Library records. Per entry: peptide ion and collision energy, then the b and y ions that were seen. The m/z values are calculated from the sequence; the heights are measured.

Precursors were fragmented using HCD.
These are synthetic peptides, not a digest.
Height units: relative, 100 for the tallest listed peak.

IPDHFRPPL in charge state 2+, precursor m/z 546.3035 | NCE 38
* 132.102|11.0 y_1
* 211.144|4.5 b_2
* 229.155|22.3 y_2
* 326.171|4.0 b_3
* 326.207|44.1 y_3
* 383.722|96.3 y_6^2
* 432.230|10.4 b_7^2
* 441.235|43.8 y_7^2
* 480.756|31.4 b_8^2
* 482.309|27.4 y_4
* 489.761|62.0 y_8^2
* 629.377|100.0 y_5
* 766.436|81.2 y_6
* 881.463|60.8 y_7
* 978.516|35.8 y_8

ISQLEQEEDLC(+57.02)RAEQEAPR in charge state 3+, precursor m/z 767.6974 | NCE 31
* 175.119|37.1 y_1
* 201.123|44.3 b_2
* 272.172|20.5 y_2
* 329.182|46.7 b_3
* 343.209|27.1 y_3
* 600.310|13.9 y_5
* 615.306|61.8 y_10^2
* 672.820|28.4 y_11^2
* 729.353|12.0 y_6
* 737.341|40.6 y_12^2
* 800.390|17.6 y_7
* 801.862|59.5 y_13^2
* 865.892|78.8 y_14^2
* 930.413|100.0 y_15^2
* 986.955|87.1 y_16^2
* 1050.984|21.2 y_17^2
* 1094.500|17.6 y_18^2

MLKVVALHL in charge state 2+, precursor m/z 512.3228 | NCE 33
* 132.102|64.2 y_1
* 245.132|19.7 b_2
* 269.161|100.0 y_2
* 373.227|10.0 b_3
* 382.245|25.6 y_3
* 390.261|55.1 y_7^2
* 453.282|31.1 y_4
* 472.295|30.3 b_4
* 552.350|65.1 y_5
* 571.364|7.1 b_5
* 642.401|11.7 b_6
* 651.419|75.6 y_6
* 755.485|30.0 b_7
* 779.514|66.7 y_7
* 892.598|11.7 y_8

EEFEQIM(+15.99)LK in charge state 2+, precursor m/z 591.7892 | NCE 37
* 147.113|37.2 y_1
* 259.092|58.3 b_2
* 260.197|45.5 y_2
* 260.662|0.6 y_4^2
* 324.691|0.5 y_5^2
* 407.232|100.0 y_3
* 520.316|57.9 y_4
* 535.203|1.3 b_4
* 648.375|37.7 y_5
* 663.262|0.6 b_5
* 776.346|0.5 b_6
* 777.417|29.0 y_6
* 924.486|13.7 y_7
* 1053.529|0.6 y_8

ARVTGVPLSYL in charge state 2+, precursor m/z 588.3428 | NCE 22
* 132.102|6.6 y_1
* 295.165|35.2 y_2
* 327.214|0.9 b_3
* 341.206|7.0 b_7^2
* 382.197|13.2 y_3
* 397.748|5.1 b_8^2
* 428.262|1.6 b_4
* 441.264|15.8 b_9^2
* 485.283|0.7 b_5
* 522.795|16.6 b_10^2
* 584.352|100.0 b_6
* 592.334|72.3 y_5
* 681.404|0.8 b_7
* 748.424|0.9 y_7
* 794.488|35.5 b_8
* 881.520|57.6 b_9
* 948.540|0.7 y_9
* 1044.584|17.7 b_10

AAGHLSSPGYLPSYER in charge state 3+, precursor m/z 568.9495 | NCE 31
* 143.081|0.2 b_2
* 175.119|4.9 y_1
* 304.162|0.4 y_2
* 326.158|25.5 y_5^2
* 337.162|3.0 b_4
* 382.701|2.1 y_6^2
* 389.696|1.3 b_9^2
* 450.246|7.2 b_5
* 464.232|0.4 y_7^2
* 467.225|4.0 y_3
* 471.227|4.5 b_10^2
* 527.769|0.9 b_11^2
* 537.278|3.6 b_6
* 554.257|14.2 y_4
* 624.310|9.6 b_7
* 651.310|100.0 y_5
* 764.394|6.7 y_6
* 778.384|19.6 b_9
* 927.457|1.8 y_7
* 941.448|24.1 b_10
* 984.479|1.8 y_8
* 1054.532|3.5 b_11